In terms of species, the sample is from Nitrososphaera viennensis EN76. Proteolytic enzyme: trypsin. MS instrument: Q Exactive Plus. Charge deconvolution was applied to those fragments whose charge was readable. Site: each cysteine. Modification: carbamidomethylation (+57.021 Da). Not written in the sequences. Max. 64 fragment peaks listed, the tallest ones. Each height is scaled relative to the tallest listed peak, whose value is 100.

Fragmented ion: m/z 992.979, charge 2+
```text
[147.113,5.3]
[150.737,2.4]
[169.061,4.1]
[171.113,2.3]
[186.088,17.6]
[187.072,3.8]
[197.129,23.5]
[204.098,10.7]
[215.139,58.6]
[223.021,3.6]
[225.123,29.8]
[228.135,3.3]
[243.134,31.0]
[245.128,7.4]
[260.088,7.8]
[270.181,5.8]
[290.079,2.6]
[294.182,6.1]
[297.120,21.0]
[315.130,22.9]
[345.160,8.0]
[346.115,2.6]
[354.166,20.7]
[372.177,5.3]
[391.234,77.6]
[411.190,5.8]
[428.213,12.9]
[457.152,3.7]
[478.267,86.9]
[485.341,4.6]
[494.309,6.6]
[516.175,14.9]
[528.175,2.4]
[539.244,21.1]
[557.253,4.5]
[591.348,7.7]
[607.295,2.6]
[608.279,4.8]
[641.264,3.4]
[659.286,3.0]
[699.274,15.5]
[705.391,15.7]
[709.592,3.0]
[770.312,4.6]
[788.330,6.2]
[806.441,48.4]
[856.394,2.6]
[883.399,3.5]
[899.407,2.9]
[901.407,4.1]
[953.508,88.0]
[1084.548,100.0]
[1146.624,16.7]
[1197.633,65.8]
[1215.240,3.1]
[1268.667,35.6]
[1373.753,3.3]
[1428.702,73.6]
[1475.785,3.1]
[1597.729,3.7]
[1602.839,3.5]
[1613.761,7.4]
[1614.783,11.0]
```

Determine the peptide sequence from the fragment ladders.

The precursor sits at m/z 992.979 with charge 2+, so the neutral mass is 1983.943 Da.

y series, C-terminal residue first, counted from water plus a proton (19.018):
y1 147.113: +128.095 = K
y2 294.182: +147.069 = F
y3 391.234: +97.052 = P
y4 478.267: +87.033 = S
y5 591.348: +113.081 = L/I
y6 705.391: +114.043 = N
y7 806.441: +101.050 = T
y8 953.508: +147.067 = F
y9 1084.548: +131.040 = M
y10 1197.633: +113.085 = L/I
y11 1268.667: +71.034 = A
y12 1428.702: +160.035 = C(+57.02)
What remains between the final y ion and the whole peptide (MH+)? 556.25 = a gap that this step does not resolve

The b series goes from the N-terminus, and its starting value is a proton (1.007):
b2 243.134: +242.127 = perhaps E + L/I, or K + N (order unknown)
b3 372.177: +129.043 = E
b5 557.253: +185.076 = perhaps A + N, or G + Q (order unknown)
b7 788.330: +231.077 = perhaps A + C(+57.02) (order unknown)
b8 901.407: +113.077 = L/I

So far the sequence reads [gap 242.127]E[gap 185.076]CALMFTNLSPFK, with masses in place of the unread parts. Leu and Ile weigh the same, so both are written L.

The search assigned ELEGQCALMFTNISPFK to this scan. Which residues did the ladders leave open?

- EL: calculated 242.127, observed 242.127
- GQ: calculated 185.080, observed 185.076
Whole peptide: calculated 1983.943 Da, measured 1983.943.

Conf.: high, 99%
Matched peaks:
m/z 1084.548: y9
m/z 953.508: y8
m/z 478.267: y4
m/z 391.234: y3
m/z 1428.702: y12
m/z 1197.633: y10
m/z 215.139: a2
m/z 806.441: y7
m/z 1268.667: y11
m/z 243.134: b2
m/z 225.123: b2-H2O
m/z 315.130: internal-EGQ
m/z 539.244: b5-H2O
m/z 297.120: internal-EGQ-H2O
m/z 354.166: b3-H2O
m/z 186.088: internal-GQ
m/z 705.391: y6
m/z 699.274: b6-H2O
m/z 428.213: internal-LEGQ
m/z 345.160: internal-CAL
m/z 591.348: y5
m/z 245.128: internal-PF
m/z 788.330: b7
m/z 294.182: y2
m/z 411.190: b4-H2O
m/z 372.177: b3
m/z 147.113: y1
m/z 770.312: b7-H2O
m/z 557.253: b5
m/z 169.061: internal-EG-H2O
m/z 901.407: b8
m/z 187.072: internal-EG
m/z 883.399: b8-H2O
m/z 228.135: internal-NI
m/z 346.115: internal-GQC